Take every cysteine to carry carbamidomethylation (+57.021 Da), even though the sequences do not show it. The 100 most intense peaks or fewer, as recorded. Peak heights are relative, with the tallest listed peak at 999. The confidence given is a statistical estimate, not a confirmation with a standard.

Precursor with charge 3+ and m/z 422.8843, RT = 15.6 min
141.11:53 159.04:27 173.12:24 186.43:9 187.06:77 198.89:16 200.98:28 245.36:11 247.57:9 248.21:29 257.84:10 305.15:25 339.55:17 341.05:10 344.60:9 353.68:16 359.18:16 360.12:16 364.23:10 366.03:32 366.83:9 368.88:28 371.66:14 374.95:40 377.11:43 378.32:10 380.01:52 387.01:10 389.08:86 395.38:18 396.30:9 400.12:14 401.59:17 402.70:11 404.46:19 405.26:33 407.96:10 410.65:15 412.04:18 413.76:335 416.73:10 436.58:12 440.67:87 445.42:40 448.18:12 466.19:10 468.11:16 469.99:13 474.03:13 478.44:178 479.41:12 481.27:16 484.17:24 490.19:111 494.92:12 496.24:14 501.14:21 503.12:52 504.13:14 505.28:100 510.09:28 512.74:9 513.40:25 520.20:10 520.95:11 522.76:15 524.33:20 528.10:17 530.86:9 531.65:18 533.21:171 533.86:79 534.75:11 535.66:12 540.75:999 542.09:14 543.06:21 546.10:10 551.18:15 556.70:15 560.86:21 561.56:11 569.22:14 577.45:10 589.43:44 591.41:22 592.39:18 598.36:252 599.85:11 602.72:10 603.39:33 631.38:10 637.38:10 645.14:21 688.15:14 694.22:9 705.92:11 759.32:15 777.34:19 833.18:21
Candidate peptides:
  ADAERYAIETK - 0.99
PTMs: none | Elemental formula: C54H87N15O20 | Calculated mass: 1265.6252 Da | Matched intensity: 45% | Bond coverage: 8 of 10 | Source protein: Flotillin (C8U37_10422, A0A2T5INH4) | Residues whose order the peaks leave open: R5-A7
Fragment assignments: a2 159.04, b2 187.06, y2 248.21, y3 377.11, b7++ 389.08, y7++ 440.67, y4 490.19, y8++ 505.28, y9++ 540.75, b10++ 560.86, y10++ 598.36

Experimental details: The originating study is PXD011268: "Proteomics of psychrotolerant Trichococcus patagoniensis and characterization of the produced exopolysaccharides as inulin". Sample: Trichococcus patagoniensis. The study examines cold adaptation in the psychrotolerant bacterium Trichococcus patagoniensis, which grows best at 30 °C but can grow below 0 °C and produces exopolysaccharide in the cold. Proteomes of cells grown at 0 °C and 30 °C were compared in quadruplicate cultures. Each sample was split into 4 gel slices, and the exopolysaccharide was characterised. Conditions of this sample: strain: DSM 18806T; material: cells; treatment: growth at 0 °C; extract: French press lysate, in-gel tryptic digest; fraction: gel slice b. The protease here was trypsin. Instrument: LTQ Orbitrap, CID. Low-resolution MS/MS; allow 0.5 m/z on fragment masses.